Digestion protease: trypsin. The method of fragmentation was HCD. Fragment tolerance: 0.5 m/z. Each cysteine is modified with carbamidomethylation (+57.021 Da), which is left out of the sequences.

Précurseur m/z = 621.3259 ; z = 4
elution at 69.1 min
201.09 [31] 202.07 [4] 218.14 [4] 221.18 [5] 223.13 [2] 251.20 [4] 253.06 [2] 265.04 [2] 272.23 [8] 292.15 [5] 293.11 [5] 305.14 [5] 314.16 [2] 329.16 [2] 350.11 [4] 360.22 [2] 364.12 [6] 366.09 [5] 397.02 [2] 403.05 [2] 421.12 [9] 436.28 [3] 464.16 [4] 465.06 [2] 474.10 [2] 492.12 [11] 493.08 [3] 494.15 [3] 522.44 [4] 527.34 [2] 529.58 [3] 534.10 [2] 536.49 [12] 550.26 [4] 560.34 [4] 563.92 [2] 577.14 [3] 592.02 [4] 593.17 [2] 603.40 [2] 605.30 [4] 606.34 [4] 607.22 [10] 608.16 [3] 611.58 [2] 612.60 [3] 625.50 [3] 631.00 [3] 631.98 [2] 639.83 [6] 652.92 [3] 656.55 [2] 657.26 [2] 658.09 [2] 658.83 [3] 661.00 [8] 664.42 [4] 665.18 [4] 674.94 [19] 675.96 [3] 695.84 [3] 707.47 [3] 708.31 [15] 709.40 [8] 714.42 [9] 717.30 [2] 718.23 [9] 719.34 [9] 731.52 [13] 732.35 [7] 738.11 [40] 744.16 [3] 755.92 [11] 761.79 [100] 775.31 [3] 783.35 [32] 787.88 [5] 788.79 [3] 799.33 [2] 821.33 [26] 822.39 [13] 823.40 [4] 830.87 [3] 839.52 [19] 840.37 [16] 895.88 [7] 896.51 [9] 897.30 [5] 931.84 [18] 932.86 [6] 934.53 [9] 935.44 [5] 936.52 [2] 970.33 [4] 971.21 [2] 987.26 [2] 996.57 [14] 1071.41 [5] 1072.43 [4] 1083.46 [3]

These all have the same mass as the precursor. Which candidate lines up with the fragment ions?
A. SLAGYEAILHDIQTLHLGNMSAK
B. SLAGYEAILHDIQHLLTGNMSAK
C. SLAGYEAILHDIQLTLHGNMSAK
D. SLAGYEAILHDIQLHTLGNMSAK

Pick B, SLAGYEAILHDIQHLLTGNMSAK.

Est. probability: 99%
Interpreted peaks: [(201.09, "b2+"), (218.14, "y2+"), (272.23, "b3+"), (305.14, "y3+"), (329.16, "b4+"), (436.28, "y4+"), (492.12, "b5+"), (493.08, "b5+ 13C"), (536.49, "y10++"), (550.26, "y5+"), (607.22, "y6+"), (608.16, "y6+ 13C"), (708.31, "y7+"), (709.40, "y7+ 13C"), (714.42, "y13++"), (738.11, "y20+++"), (761.79, "y21+++"), (783.35, "y14++"), (821.33, "y8+"), (822.39, "y8+ 13C"), (839.52, "y15++"), (931.84, "y17++"), (934.53, "y9+"), (935.44, "y9+ 13C")]